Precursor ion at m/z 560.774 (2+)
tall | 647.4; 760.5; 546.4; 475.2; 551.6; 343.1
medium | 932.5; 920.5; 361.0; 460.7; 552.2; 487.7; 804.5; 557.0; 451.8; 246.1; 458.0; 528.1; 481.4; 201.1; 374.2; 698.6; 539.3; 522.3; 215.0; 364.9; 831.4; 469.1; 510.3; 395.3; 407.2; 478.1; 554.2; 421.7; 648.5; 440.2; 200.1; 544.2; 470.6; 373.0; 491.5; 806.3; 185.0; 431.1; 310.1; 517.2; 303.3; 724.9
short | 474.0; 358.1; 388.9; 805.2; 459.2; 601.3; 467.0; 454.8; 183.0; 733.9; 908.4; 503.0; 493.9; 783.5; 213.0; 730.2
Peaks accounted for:
ion	m/z
y2	303.3
y3	374.2
y4	475.2
y5	546.4
y6	647.4
y7	760.5
y8	920.5
y8²⁺	460.7
b2	201.1
b3	361.0
b2-H2O	183.0
b3-H2O	343.1
precursor-H2O²⁺	551.6
y6 13C	648.5
Possible identities:
1) EAC(cam)LTATAQR: 0.99
Chemical formula: C44H77N15O17S | Calculated monoisotopic mass: 1119.5343 Da | Share of listed intensity explained: 48% | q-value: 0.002 | Taxon: Mus musculus | Observed mass: 1119.533 Da | Order not shown by the fragments: E1-A2, Q9-R10

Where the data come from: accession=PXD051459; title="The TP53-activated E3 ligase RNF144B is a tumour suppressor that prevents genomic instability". The sample under study is from Mus musculus. Experimental condition: material: oncogene-expressing (E1A, HRas G12V) mouse embryonic fibroblasts; genotype: Rnf144b knockdown (shRNA); medium: DMEM with 10% FBS. The digesting enzyme was trypsin. The instrument in this experiment was Orbitrap Eclipse; ions were fragmented by HCD. Expect fragment mass errors of up to 0.5 m/z.